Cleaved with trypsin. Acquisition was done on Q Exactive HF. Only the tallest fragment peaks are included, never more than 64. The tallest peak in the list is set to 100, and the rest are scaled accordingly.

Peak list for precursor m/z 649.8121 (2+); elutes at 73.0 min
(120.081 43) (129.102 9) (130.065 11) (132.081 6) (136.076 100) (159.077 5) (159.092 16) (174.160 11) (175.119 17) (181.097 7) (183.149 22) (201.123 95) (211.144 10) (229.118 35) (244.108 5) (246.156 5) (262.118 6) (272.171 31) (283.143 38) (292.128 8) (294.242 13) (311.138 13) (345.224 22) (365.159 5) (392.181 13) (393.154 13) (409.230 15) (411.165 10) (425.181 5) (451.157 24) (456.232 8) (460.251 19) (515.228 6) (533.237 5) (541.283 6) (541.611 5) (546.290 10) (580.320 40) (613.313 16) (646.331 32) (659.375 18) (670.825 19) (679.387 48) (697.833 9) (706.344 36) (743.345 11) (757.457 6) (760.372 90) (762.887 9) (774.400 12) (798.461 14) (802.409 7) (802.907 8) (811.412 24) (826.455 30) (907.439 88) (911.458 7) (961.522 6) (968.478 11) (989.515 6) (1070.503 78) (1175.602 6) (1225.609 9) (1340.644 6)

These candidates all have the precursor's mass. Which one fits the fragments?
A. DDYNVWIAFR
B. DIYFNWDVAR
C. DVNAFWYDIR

B

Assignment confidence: 99%
Peaks accounted for: F immonium 120.081; Y immonium 136.076; W immonium 159.092; y1 175.119; a2 201.123; b2 229.118; y2 246.156; internal-FN 262.118; internal-YF-28 283.143; internal-YF 311.138; y3 345.224; b3 392.181; internal-YFN 425.181; y4 460.251; internal-NWDV 515.228; y5 646.331; y6-17 743.345; y6 760.372; y7 907.439; y8 1070.503